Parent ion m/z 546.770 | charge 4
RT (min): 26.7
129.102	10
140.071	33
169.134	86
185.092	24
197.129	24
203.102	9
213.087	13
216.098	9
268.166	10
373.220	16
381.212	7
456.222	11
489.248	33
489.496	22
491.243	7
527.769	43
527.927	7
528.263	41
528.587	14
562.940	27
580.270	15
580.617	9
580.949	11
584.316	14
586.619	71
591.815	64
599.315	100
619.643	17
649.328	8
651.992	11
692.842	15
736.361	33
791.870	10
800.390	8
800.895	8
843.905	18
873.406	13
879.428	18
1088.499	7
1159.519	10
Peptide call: ETPVASQSSDKPSRDPETPR
Probability correct: 0.99
Monoisotopic mass: 2183.0455 Da; Bonds covered: 11 of 19; Residues whose order the peaks leave open: E1-T2, S6-Q7, P12-D15, P16-E17, T18-R20
Peaks accounted for:
| m/z | ion |
|---|---|
| 599.315 | y5+ |
| 169.134 | int. PV-CO |
| 586.619 | y16+++ |
| 591.815 | y10++ |
| 527.769 | y9++ |
| 736.361 | y13++ |
| 489.248 | y18++++ |
| 562.940 | y15+++ |
| 185.092 | int. PS |
| 197.129 | int. PV |
| 489.496 | y18++++ M+1 |
| 879.428 | y16++ |
| 843.905 | y15++ |
| 619.643 | y17+++ |
| 373.220 | y3+ |
| 692.842 | y12++ |
| 213.087 | b2-H2O+ |
| 456.222 | int. PSRD |
| 651.992 | y18+++ |
| 791.870 | y14-NH3++ |
| 268.166 | int. PVA |
| 203.102 | a2+ |
| 216.098 | int. SQ |
| 649.328 | y11++ |
| 491.243 | y13+++ |

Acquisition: The biological source of the sample is Homo sapiens. How were the ions fragmented? By HCD.